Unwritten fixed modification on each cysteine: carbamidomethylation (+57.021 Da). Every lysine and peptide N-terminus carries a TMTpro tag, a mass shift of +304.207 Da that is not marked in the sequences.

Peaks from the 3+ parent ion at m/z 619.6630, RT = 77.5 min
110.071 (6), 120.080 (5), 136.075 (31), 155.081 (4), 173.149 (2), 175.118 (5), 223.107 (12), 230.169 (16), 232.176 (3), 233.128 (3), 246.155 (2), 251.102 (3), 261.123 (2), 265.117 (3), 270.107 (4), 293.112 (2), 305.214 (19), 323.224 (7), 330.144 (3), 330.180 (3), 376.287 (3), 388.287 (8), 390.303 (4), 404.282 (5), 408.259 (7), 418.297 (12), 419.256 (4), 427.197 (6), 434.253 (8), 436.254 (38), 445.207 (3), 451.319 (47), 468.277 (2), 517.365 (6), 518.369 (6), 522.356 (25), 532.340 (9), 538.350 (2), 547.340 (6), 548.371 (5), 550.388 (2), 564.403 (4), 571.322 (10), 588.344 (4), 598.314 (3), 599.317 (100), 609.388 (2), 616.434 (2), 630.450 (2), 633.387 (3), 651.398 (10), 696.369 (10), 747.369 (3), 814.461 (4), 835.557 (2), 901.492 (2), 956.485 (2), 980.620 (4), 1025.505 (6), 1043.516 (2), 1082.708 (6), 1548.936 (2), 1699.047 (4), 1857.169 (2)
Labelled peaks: b2 599.32, y1 451.32, b1 436.25, imm. Y 136.08, y2 522.36, tag ion 305.21, internal YS-CO 223.11, a2 571.32, y3 651.40, b3 696.37, a1 408.26, b6-H2O 1025.51, y4 814.46, internal PPYS 445.21, internal YS 251.10, internal YE-CO 265.12, y3-H2O 633.39, internal YP-CO 233.13, y5 901.49, internal YE 293.11, b5 956.49, internal YP 261.12, b6 1043.52
Top hit: MYPPYSYEAK
Match confidence: 99%
Chemical formula: C75[13C]14H131N13[15N]4O23S
Calculated monoisotopic mass: 1855.9676 Da
Precursor error: -0.2 ppm
Backbone bonds with an ion: 8 of 9
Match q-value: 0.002
Protein match: Annexin A8 (Anxa8, O35640)
Protein positions: 91-100
Protein's organism: Mus musculus
Termini: one end was not made by the enzyme
Residues the ladder does not order: P4-Y5

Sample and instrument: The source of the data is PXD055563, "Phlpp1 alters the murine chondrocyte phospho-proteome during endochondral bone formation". Taxonomy: Mus musculus. Digestion: trypsin. The peptides were measured on Orbitrap Fusion Lumos.